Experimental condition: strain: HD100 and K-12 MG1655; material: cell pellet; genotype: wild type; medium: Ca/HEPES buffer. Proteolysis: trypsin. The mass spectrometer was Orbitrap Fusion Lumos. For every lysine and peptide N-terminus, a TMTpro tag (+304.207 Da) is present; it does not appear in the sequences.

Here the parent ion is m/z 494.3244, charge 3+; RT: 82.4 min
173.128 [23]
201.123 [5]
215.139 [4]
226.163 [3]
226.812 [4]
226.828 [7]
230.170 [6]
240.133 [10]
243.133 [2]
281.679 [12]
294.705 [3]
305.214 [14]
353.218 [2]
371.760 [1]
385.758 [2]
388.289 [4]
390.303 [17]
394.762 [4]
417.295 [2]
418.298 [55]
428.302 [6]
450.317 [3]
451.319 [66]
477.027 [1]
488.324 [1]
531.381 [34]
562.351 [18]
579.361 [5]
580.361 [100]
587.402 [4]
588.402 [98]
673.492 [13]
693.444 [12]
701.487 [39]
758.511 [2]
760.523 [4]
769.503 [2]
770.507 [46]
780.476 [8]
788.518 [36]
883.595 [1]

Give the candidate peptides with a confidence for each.
ILGLSIEK (confident, 99%)

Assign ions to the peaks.
173.128  internal-LS-CO
201.123  internal-LS
215.139  internal-IE-CO
226.163  y1++
243.133  internal-IE
281.679  y2-H2O++
305.214  cleaved tag
390.303  a1
418.298  b1
451.319  y1
488.324  precursor-H2O+++
531.381  b2
562.351  y2-H2O
580.361  y2
588.402  b3
673.492  a4
693.444  y3
701.487  b4
760.523  a5
770.507  b5-H2O
780.476  y4
788.518  b5
883.595  b6-H2O

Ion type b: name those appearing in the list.
b1, b2, b3, b4 and b5.

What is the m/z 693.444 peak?
The signal at m/z 693.444 corresponds to y3, namely the last 3 residues (IEK), charge 1+.

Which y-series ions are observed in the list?
y1, y2, y3 and y4.

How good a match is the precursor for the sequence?
The error is -0.5 ppm, given a calculated m/z of 494.3247.